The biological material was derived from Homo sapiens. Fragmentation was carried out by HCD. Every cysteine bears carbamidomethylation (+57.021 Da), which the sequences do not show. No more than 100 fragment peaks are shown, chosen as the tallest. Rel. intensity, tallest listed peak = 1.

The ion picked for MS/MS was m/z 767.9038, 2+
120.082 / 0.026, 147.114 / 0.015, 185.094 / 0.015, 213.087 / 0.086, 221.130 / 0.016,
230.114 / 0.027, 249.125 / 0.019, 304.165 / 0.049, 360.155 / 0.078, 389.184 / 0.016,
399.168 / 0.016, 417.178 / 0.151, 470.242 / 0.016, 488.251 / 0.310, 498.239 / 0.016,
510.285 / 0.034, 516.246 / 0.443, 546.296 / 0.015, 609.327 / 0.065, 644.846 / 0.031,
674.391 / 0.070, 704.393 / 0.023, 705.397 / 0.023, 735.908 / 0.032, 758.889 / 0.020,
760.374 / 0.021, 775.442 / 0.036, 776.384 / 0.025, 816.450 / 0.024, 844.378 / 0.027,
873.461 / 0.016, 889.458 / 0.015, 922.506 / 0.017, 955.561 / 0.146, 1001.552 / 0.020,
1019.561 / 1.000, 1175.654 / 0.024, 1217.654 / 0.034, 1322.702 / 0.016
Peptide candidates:
- PDFGVPFTPIGM[Oxidation]LK, very high
Modified residues: oxidation on M12; Chemical formula: C73H111N15O19S; Theoretical neutral mass: 1533.7901 Da; Error: +1.9 ppm; Neutral mass: 1533.793 Da; Residues the ladder does not order: P1-D2, P9-L13
Ions assigned: imm F = 120.082 | y1 = 147.114 | a2 = 185.094 | b2 = 213.087 | internal FT-CO = 221.130 | internal FT = 249.125 | internal FGV = 304.165 | b3 = 360.155 | a4 = 389.184 | b4-H2O = 399.168 | b4 = 417.178 | a5 = 488.251 | b5-H2O = 498.239 | y9++ = 510.285 | b5 = 516.246 | y6 = 674.391 | precursor-CH4SO++ = 735.908 | b7 = 760.374 | y7 = 775.442 | y8 = 922.506 | y9-CH4SO = 955.561 | y9-H2O = 1001.552 | y9 = 1019.561 | y11 = 1175.654